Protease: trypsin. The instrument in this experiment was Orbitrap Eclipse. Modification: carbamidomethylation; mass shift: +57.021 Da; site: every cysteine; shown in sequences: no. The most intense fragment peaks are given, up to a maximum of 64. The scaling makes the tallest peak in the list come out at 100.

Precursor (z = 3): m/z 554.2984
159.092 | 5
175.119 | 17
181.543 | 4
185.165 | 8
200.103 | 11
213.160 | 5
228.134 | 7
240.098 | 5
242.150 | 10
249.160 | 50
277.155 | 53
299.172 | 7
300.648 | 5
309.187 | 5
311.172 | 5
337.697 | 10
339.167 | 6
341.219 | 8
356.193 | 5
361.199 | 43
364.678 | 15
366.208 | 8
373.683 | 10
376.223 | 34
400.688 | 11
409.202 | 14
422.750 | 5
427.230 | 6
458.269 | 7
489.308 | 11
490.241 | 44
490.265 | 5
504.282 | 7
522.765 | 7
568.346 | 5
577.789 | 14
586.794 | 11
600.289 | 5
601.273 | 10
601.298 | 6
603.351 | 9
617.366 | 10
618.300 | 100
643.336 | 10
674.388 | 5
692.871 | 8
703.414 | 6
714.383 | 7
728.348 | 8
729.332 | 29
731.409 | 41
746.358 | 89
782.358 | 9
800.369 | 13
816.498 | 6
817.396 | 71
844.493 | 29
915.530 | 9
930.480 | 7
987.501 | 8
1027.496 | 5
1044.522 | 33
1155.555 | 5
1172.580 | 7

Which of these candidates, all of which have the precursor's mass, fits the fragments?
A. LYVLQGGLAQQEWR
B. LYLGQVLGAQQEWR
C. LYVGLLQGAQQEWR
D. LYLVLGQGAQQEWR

LYVLQGGLAQQEWR, listed as A. Matched b and y ions by option: 24 for A, 14 for B, 14 for C and 15 for D.

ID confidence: 99%
Peaks accounted for: {"y1 +R": 175.119, "y2 +W": 361.199, "y3 +E": 490.241, "y4 +Q": 618.300, "y5 +Q": 746.358, "y5 2+": 373.683, "y6 +A": 817.396, "y6 2+": 409.202, "y7 +L": 930.480, "y8 +G": 987.501, "y9 +G": 1044.522, "y9 2+": 522.765, "y10 +Q": 1172.580, "y10 2+": 586.794, "y11 2+ +L": 643.336, "y12 2+ +V": 692.871, "b2 +LY": 277.155, "b3 +V": 376.223, "b4 +L": 489.308, "b5 +Q": 617.366, "b6 +G": 674.388, "b7 +G": 731.409, "b8 +L": 844.493, "b9 +A": 915.530, "y4-H2O": 600.289, "y4-NH3": 601.273, "y4-H2O 2+": 300.648, "y5-H2O": 728.348, "y5-NH3": 729.332, "y5-H2O 2+": 364.678, "y6-NH3": 800.369, "y6-NH3 2+": 400.688, "y9-NH3": 1027.496, "y10-NH3": 1155.555, "y10-H2O 2+": 577.789, "b7-NH3": 714.383, "a2": 249.160, "a7": 703.414, "a8": 816.498, "int VL-CO": 185.165, "int AQ": 200.103, "int VL": 213.160, "int GGL": 228.134, "int LQ": 242.150, "int LQG": 299.172, "int VLQ": 341.219, "int LQGG": 356.193, "int YVLQ": 504.282, "immonium W": 159.092}